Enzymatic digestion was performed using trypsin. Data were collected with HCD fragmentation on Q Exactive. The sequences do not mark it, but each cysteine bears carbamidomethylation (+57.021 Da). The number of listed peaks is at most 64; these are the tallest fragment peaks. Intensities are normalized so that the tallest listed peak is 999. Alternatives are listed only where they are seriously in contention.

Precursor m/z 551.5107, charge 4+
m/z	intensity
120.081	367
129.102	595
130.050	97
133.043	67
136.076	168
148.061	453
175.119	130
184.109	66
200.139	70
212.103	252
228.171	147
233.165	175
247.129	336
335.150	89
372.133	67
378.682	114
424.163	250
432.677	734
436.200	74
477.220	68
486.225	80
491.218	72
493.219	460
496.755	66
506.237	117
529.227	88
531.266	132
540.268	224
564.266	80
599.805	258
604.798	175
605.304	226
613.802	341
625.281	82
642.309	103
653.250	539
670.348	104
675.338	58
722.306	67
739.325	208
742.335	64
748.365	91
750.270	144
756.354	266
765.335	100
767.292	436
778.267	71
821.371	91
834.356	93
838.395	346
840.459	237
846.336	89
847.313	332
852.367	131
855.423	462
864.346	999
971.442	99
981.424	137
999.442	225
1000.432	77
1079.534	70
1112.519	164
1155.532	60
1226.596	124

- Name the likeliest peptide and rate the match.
  VKPGDHVVCSFIPNCGTCR
Estimated probability: 98%

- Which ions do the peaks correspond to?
  120.08: Imm-F; 133.04: Imm-C(cam); 175.12: y1; 184.11: int(PN-CO); 212.10: int(PN); 228.17: b2; 335.15: y2; 372.13: int(PNC); 424.16: y7-NH3(2+); 432.68: y7(2+); 436.20: y3; 493.22: y4; 496.76: b9(2+); 506.24: int(PGDHV); 531.27: b10-H2O(2+); 540.27: b10(2+); 604.80: b11-H2O(2+); 605.30: int(PGDHVV); 613.80: b11(2+); 653.25: y5; 670.35: b12(2+); 750.27: y6-NH3; 767.29: y6; 846.34: y7-H2O; 847.31: y7-NH3; 864.35: y7; 1079.53: b10; 1226.60: b11

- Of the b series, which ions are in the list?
  b2, b9, b10, b11 and b12.

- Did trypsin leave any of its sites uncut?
  Missed sites: 0.